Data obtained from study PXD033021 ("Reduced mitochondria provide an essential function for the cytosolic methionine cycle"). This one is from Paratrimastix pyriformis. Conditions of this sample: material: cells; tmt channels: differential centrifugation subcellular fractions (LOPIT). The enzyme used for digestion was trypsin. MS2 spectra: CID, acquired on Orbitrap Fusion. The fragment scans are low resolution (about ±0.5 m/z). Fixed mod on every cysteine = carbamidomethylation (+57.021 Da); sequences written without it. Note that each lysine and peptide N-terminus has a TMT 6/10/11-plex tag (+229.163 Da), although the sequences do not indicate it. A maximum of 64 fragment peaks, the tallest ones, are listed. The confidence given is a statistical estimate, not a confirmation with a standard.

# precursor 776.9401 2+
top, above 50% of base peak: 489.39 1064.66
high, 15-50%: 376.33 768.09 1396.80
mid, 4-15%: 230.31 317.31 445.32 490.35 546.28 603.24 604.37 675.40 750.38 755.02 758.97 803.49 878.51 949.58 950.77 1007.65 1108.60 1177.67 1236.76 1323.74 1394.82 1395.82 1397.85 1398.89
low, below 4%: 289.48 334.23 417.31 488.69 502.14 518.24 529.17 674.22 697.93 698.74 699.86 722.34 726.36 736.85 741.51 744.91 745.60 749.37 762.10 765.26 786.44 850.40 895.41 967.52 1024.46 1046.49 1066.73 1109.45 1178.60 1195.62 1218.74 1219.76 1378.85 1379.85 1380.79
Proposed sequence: SQTGFQADIK
Estimated probability: 99%
Competing matches: -
Modified residues: only the fixed ones
Mass error: -0.4 ppm
Explained intensity: 74%
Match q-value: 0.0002
Protein match: Histone deacetylase 6 (PAPYR_5615, A0ABQ8UL33)
Protein positions: 311-320
Protein's organism: Paratrimastix pyriformis
Order taken from the database: none
Interpreted peaks:
- 1064.66: b8
- 489.39: y2
- 768.09: p-H2O 2+
- 376.33: y1
- 1177.67: b9
- 1007.65: y7
- 878.51: b6
- 750.38: b5
- 675.40: y4
- 949.58: b7
- 1108.60: y8
- 604.37: y3
- 803.49: y5
- 546.28: b3
- 603.24: b4
- 445.32: b2
- 490.35: y2 13C
- 317.31: b1
- 1236.76: y9
- 722.34: a5
- 1219.76: y9-NH3
- 786.44: y5-NH3
- 1046.49: b8-H2O
- 518.24: a3
- 1109.45: y8 13C
- 1178.60: b9 13C